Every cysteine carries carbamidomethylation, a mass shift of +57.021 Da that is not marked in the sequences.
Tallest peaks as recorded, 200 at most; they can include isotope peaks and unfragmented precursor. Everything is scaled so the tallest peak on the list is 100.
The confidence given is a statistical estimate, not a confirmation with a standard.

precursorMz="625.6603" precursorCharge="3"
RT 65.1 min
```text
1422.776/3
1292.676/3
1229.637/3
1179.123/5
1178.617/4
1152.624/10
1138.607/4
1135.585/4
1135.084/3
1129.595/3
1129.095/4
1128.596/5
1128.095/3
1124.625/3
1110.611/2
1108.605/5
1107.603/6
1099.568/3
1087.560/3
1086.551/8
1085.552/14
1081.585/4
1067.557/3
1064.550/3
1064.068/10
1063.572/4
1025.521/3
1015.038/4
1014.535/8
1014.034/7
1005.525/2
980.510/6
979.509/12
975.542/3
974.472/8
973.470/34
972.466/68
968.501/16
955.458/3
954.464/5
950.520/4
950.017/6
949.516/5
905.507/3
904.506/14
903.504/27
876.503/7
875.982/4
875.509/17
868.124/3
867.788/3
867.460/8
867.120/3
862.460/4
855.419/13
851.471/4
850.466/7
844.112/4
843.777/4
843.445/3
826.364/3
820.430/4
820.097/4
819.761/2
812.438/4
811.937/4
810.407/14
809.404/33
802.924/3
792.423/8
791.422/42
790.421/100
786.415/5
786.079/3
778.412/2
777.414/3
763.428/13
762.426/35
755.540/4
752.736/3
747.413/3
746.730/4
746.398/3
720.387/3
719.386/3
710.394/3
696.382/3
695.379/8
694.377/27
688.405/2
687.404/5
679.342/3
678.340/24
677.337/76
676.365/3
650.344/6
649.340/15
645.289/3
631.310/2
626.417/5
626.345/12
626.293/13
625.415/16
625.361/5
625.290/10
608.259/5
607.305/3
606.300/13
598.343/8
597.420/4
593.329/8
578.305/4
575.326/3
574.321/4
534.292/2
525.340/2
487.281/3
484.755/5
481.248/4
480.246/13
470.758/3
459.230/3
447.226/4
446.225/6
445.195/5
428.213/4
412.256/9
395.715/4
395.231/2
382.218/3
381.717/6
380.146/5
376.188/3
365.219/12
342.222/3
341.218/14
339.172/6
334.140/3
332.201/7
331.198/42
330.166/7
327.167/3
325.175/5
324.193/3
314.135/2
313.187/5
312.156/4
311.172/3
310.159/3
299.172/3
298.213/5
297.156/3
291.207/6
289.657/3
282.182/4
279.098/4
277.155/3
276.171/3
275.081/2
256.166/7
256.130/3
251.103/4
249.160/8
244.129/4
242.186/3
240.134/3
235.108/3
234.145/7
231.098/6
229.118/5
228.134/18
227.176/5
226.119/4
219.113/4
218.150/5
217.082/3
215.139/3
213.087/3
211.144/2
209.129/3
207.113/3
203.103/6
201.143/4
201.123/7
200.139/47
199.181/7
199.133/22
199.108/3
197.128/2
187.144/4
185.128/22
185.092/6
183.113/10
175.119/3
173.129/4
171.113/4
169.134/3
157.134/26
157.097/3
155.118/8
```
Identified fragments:
* 790.421 = b_8
* 677.337 = b_7
* 972.466 = y_8
* 200.139 = y_2-H2O
* 791.422 = b_8 isotope
* 762.426 = a_8
* 973.470 = y_8 isotope
* 809.404 = y_7
* 903.504 = b_9
* 694.377 = y_6
* 157.134 = int(AL-CO)
* 678.340 = b_7 isotope
* 185.128 = int(AL)
* 875.509 = a_9
* 649.340 = a_7
* 810.407 = y_7 isotope
* 1085.552 = y_9
* 904.506 = b_9 isotope
* 763.428 = a_8 isotope
* 480.246 = y_4
* 606.300 = b_6
* 365.219 = y_3
* 183.113 = y_3^2+
* 249.160 = int(IY-CO)
* 593.329 = y_5
* 1086.551 = y_9 isotope
* 974.472 = y_8 2nd isotope
* 695.379 = y_6 isotope
* 792.423 = b_8 2nd isotope
* 330.166 = b_7-H2O^2+
* 201.123 = y_2-NH3
* 199.181 = int(LI-CO)
* 339.172 = b_7^2+
* 650.344 = a_7 isotope
* 954.464 = y_8-H2O
* 298.213 = int(ALI)
* 445.195 = int(DTLD)
* 380.146 = int(YDT)
* 218.150 = y_2
* 227.176 = int(LI)
* 229.118 = int(LD)
* 578.305 = a_6
* 251.103 = int(YD-CO)
* 279.098 = int(YD)
* 201.143 = y_2-H2O isotope
* 187.144 = int(TL-CO)
* 447.226 = int(LDFA)
* 219.113 = int(FA)
* 481.248 = y_4 isotope
* 395.715 = b_8^2+
* 215.139 = int(TL)
* 607.305 = b_6 isotope
* 277.155 = int(IY)
* 217.082 = int(DT)
* 696.382 = y_6 2nd isotope
* 459.230 = b_5
* 334.140 = int(DFA)
* 905.507 = b_9 2nd isotope
* 679.342 = b_7 2nd isotope
* 676.365 = y_6-H2O
* 376.188 = int(LDF)
* 1087.560 = y_9 2nd isotope
* 197.128 = int(TL-H2O)
Rank 1: GRSTGFALIYDTLDFAK
Confidence: 0.99
Also possible: none close
Molecular formula: C86H131N21O26
Precursor error: +0.9 ppm
Explained intensity: 56%
Backbone bonds with an ion: 11 of 16
Species: Drosophila melanogaster
Observed mass: 1873.959 Da
Cleavage: one end was not made by the enzyme
Order taken from the database: G1-G5, A16-K17

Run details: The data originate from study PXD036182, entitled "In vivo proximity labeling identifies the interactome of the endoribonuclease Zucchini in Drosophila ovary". The sample was sourced from Drosophila melanogaster. Sample conditions: material: ovary; genotype: transgenic Zucchini-TurboID; treatment: bait: Zucchini-TurboID; extract: streptavidin-enriched biotinylated peptides. The peptides result from digestion with trypsin. The instrument was Orbitrap Eclipse, and the fragmentation method was HCD.